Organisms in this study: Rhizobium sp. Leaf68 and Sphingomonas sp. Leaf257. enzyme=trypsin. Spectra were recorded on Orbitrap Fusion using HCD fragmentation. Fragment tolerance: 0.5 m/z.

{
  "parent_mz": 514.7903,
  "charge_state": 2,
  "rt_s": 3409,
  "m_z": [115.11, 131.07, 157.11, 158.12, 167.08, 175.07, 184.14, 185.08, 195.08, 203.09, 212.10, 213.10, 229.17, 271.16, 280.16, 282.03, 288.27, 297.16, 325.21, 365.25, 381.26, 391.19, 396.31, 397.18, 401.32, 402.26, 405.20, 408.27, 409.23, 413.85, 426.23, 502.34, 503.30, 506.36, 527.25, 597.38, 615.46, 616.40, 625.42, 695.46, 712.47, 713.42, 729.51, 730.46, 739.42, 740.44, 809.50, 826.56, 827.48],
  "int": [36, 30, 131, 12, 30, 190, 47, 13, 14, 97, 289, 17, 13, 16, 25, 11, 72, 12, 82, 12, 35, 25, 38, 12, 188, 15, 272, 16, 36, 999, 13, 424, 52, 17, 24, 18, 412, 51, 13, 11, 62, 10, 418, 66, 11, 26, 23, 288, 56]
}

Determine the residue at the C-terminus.
R = arginine.

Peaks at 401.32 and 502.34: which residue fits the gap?
A residue mass of 101.05, that of threonine (T), matches the observed gap of 101.02.

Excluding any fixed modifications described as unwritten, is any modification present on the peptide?
No, none to report.

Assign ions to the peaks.
- y2, 288.27
- y3, 401.32
- y4, 502.34
- y5, 615.46
- y6, 729.51
- y7, 826.56
- y7^2, 413.85
- b2, 203.09
- b5, 527.25
- y1-H2O, 157.11
- y6-NH3, 712.47
- y7-NH3, 809.50
- b4-H2O, 396.31
- a2 or y1, 175.07
- y3 isotope, 402.26
- y4 isotope, 503.30
- y5 isotope, 616.40
- y6 isotope, 730.46
- y7 isotope, 827.48

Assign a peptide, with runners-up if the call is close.
SDPNLTLLR, probability 0.99

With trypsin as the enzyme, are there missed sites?
Missed cleavages: none.

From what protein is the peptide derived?
General stress protein (NS258_18060, A0A147J4E5, Sphingomonas sanguinis), residues 109 to 117 (shared; other genes: 3).

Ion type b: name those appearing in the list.
b2 and b5.

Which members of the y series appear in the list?
y2, y3, y4, y5, y6 and y7.